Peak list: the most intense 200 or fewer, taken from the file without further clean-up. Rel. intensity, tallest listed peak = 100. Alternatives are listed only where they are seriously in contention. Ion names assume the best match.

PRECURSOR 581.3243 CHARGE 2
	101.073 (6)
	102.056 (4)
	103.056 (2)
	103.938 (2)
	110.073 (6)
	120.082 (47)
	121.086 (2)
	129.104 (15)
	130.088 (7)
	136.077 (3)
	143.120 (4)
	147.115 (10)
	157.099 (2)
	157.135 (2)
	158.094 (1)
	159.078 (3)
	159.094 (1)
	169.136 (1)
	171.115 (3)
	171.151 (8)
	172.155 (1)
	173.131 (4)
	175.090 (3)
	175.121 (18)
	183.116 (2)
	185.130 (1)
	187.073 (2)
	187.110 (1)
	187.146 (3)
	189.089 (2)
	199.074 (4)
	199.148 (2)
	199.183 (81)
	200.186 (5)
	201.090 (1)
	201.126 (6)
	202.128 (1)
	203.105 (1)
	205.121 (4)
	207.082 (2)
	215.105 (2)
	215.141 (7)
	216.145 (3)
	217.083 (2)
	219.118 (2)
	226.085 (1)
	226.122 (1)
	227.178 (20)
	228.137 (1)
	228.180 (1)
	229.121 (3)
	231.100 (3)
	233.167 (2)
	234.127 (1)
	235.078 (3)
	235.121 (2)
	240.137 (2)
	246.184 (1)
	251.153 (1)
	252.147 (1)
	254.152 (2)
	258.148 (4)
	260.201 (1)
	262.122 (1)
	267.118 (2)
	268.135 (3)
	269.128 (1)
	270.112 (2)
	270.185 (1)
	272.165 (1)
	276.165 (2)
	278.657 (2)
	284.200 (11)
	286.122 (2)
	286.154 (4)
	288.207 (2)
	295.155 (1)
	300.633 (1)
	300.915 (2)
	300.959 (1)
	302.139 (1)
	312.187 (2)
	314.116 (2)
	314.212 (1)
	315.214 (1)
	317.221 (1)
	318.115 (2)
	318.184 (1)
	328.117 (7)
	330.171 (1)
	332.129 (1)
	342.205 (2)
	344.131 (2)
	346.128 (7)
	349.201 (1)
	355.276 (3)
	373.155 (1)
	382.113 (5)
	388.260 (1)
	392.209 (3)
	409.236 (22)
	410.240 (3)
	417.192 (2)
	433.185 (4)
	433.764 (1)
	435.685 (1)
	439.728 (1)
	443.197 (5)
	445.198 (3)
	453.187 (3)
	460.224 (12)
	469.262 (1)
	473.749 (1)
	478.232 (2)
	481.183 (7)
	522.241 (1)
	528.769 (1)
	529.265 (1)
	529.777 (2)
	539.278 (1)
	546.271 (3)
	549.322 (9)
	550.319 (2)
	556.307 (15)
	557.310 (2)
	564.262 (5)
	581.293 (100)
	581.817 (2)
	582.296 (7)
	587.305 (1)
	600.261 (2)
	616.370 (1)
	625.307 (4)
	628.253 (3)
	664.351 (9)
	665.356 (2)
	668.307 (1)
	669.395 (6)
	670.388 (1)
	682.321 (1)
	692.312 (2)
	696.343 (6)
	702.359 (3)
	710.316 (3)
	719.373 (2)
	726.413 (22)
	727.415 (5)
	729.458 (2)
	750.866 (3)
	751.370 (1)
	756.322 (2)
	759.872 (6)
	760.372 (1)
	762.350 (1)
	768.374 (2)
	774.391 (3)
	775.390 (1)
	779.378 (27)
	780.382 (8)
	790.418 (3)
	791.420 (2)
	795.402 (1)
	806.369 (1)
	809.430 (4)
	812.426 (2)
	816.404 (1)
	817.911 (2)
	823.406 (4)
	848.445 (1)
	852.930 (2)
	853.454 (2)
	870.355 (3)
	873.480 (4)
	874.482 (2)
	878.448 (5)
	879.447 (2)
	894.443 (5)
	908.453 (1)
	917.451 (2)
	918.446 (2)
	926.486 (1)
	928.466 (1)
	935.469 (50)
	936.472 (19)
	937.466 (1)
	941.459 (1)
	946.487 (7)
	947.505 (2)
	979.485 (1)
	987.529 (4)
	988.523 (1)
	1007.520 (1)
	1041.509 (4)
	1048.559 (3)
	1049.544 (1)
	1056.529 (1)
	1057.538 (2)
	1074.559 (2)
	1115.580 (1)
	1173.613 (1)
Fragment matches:
175.121: y1
288.207: y2
549.322: y4
664.351: y5
779.378: y6
878.448: y7
439.728: y7^2
935.469: y8
1048.559: y9
227.178: b2
284.200: b3
987.529: b9
158.094: y1-NH3
762.350: y6-NH3
917.451: y8-H2O
918.446: y8-NH3
199.183: a2
129.104: internal GV-CO
143.120: internal IG-CO
157.099: internal GV
171.115: internal IG
187.110: internal VN(deam)-CO
215.105: internal VN(deam)
234.127: internal NF-CO
262.122: internal NF
270.185: internal IGV
120.082: immonium F
121.086: immonium F isotope
200.186: a2 isotope
228.180: b2 isotope
665.356: y5 isotope
780.382: y6 isotope
879.447: y7 isotope
936.472: y8 isotope
Putative peptide: LIGVN(deam)DNFLR
Match probability: 0.99
Modified residues: deamidation on N5; Monoisotopic mass: 1160.6190 Da; Share of listed intensity explained: 39%; Bond coverage: 8 of 9; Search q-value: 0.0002; Residues the ladder does not order: N7-F8

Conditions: The sample: material: bacterial cells; medium: meat simulation medium; time: exponential growth phase. The proteins had been digested by trypsin. Precursors were fragmented using HCD; instrument: Q Exactive HF-X.